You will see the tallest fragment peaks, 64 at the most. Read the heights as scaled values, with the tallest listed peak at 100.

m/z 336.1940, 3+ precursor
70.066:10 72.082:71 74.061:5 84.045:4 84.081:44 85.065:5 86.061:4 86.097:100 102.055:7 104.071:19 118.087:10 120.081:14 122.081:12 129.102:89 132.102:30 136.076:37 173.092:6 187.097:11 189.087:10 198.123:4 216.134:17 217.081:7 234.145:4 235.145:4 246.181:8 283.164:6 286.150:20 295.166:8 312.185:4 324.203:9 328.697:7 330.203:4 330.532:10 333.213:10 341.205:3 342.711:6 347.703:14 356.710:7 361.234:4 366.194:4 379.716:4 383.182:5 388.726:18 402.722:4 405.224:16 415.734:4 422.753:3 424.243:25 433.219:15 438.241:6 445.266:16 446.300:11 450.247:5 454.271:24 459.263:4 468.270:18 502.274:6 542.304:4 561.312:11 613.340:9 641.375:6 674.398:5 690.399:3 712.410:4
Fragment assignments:
132.102,y1 +L
295.166,y2 +Y
468.270,y8 2+
613.340,b6
712.410,b7 +V
356.710,b7 2+
438.241,b8 2+ +Y
459.263,y8-H2O 2+
347.703,b7-H2O 2+
173.092,a2
72.082,imm V
84.045,imm E-H2O
84.081,imm K-NH3
86.097,imm L/I
102.055,imm E
136.076,imm Y
Call: AERGAKVYL
Confidence: very high
Mass error: -0.6 ppm
Explained intensity: 42%
Cleavages seen: 4 of 8
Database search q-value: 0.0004
Protein: CDP-diacylglycerol--glycerol-3-phosphate 3-phosphatidyltransferase, mitochondrial (PGS1, Q32NB8)
Organism: Homo sapiens
Precursor neutral mass: 1005.560 Da
Residues the ladder does not order: E2-K6

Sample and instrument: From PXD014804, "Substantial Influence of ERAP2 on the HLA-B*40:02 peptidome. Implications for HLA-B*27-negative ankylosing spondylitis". The sample originates from Homo sapiens. Which protease was used? None; the peptides were measured undigested. Instrument: Q Exactive (fragmentation by HCD).